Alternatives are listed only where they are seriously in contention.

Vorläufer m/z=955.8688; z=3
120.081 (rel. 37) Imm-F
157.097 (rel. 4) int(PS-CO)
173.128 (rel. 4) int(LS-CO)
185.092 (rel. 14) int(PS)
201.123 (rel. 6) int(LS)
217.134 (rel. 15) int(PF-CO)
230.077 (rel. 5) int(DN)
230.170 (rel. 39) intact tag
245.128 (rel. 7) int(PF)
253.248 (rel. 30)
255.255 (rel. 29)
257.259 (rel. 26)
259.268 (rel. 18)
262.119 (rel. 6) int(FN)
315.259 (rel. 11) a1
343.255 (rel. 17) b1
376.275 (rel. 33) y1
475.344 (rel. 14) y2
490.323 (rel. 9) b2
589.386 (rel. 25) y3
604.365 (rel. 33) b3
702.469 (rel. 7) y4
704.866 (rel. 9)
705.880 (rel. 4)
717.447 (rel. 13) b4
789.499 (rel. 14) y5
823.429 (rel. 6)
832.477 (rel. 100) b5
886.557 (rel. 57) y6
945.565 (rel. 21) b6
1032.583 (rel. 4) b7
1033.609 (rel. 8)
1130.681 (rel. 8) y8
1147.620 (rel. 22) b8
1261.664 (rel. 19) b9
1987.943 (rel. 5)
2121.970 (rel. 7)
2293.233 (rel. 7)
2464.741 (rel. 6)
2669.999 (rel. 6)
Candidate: [TMT6plex]-IFNLDLSDNFLVDPFPSLNVK[TMT6plex] (confident, 99%)
Monoisotopic mass: 2864.5730 Da
Error: +4.0 ppm
Intensity explained: 77%
Cleavages seen: 16 of 20
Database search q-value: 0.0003
Residues whose order the peaks leave open: F10-D13, P14-F15

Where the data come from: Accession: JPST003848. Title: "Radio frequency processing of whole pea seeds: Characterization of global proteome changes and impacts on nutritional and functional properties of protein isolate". The sample is from Lathyrus oleraceus subsp. oleraceus. Conditions of this sample: material: seed protein isolate. Proteins were proteolysed with trypsin. Instrument = Q Exactive.